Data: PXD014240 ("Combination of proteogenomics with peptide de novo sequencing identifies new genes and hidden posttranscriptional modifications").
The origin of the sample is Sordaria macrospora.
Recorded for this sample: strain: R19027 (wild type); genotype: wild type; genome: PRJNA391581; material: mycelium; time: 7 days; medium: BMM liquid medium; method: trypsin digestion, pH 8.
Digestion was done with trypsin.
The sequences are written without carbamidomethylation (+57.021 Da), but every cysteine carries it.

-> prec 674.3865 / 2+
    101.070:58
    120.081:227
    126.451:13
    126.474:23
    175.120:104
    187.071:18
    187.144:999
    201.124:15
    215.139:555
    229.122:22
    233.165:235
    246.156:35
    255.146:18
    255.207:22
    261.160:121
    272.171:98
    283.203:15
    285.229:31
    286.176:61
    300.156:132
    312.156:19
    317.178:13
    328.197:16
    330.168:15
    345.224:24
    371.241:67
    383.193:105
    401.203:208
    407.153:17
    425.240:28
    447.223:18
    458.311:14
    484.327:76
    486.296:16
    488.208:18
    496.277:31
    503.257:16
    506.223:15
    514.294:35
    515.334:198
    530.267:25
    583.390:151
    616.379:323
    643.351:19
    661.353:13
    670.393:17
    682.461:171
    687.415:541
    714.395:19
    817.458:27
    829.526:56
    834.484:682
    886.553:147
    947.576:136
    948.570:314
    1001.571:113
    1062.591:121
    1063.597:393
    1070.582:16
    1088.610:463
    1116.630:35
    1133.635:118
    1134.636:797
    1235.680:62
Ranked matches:
#1 TLADLFATGIVAR (prob. 0.99)
Calculated mass: 1346.7558 Da
Precursor error: +2.0 ppm
Bond coverage: 11 of 12
Source protein: Uncharacterized protein (SMACR_02671, A0A8S9A356)
Residues: 156-168
Observed mass: 1346.758 Da
Peptide ends: one end was not made by the enzyme
Fragment annotation: imm F 120.081; y1 175.120; AD internal 187.071; a2 187.144; b2 215.139; LF-CO internal 233.165; y2 246.156; LF internal 261.160; b3 286.176; LAD internal 300.156; y3-NH3 328.197; y3 345.224; b4-H2O 383.193; b4 401.203; ADLF internal 447.223; y4 458.311; a5 486.296; b5-H2O 496.277; b5 514.294; y5 515.334; y6 616.379; b6-H2O 643.351; b6 661.353; y7-NH3 670.393; y7 687.415; y8-NH3 817.458; y8 834.484; y9 947.576; y10 1062.591; y11 1133.635